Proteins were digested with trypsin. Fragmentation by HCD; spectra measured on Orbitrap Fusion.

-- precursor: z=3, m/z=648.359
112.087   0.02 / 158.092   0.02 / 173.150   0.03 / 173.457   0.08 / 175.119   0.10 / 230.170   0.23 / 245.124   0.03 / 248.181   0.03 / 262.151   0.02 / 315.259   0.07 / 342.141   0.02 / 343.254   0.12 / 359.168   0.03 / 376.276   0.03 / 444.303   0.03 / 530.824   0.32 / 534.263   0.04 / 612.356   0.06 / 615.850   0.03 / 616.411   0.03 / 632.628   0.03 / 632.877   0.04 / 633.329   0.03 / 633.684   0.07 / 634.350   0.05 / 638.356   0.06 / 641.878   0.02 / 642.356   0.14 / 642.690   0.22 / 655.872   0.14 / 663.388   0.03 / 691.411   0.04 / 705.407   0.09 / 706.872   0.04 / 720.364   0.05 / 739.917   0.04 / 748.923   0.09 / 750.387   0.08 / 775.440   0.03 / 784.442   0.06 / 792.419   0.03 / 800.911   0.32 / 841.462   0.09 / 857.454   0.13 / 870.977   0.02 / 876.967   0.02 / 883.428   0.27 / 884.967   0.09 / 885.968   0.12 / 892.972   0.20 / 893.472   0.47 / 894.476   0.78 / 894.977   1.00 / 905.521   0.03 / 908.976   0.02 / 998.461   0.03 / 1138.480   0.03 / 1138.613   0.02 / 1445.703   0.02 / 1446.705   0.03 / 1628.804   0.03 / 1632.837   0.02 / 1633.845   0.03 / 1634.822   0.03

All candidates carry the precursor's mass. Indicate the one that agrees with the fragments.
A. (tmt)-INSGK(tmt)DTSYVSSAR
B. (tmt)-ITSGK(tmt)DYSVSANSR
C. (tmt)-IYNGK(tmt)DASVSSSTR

(tmt)-ITSGK(tmt)DYSVSANSR, option B. b and y ions matched: 4 for A, 19 for B and 4 for C.

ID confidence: 99%
Fragment assignments: {"Imm-R-NH3": 112.087, "y1-NH3": 158.092, "y1": 175.119, "whole tag": 230.170, "y2-NH3": 245.124, "y2": 262.151, "a1": 315.259, "b1": 343.254, "y3-NH3": 359.168, "b2": 444.303, "b6²⁺": 530.824, "y5": 534.263, "b7²⁺": 612.356, "y6": 633.329, "prec-H2O³⁺": 642.356, "prec-NH3³⁺": 642.690, "b8²⁺": 655.872, "b9²⁺": 705.407, "y11²⁺": 706.872, "y7": 720.364, "b10-H2O²⁺": 739.917, "b10²⁺": 748.923, "y12²⁺": 750.387, "b11-H2O²⁺": 775.440, "b11²⁺": 784.442, "y13²⁺": 800.911, "b12²⁺": 841.462, "y8": 883.428, "y9": 998.461}